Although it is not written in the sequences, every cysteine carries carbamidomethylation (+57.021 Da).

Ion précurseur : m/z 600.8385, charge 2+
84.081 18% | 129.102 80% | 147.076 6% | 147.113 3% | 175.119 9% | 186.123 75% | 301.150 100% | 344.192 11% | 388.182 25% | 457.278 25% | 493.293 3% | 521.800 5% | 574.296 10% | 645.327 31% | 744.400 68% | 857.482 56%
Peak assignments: 84.081 [imm K-NH3] | 175.119 [y1] | 186.123 [internal GK] | 344.192 [b4] | 457.278 [b5] | 493.293 [y9^2+] | 521.800 [y10^2+] | 574.296 [y5] | 645.327 [y6] | 744.400 [y7] | 857.482 [y8]
Suggested sequence: SAGKIVAEQAAR - weak / SAGKLVAEQAAR - weak
Mass alone cannot separate the I and L versions.
Neutral mass: 1199.662 Da

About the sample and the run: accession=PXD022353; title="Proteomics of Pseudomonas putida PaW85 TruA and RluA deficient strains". Origin (species): Pseudomonas putida KT2440. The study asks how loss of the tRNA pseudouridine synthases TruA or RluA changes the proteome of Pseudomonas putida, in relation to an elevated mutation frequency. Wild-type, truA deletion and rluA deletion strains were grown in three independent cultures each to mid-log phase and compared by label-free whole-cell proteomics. Conditions of this sample: strain: PaW85 (KT2440 isogenic); material: whole cells; genotype: truA deletion; medium: M9 glucose + casamino acids; time: mid-log phase. Digestion was done with trypsin. The peptides were measured on LTQ Orbitrap XL.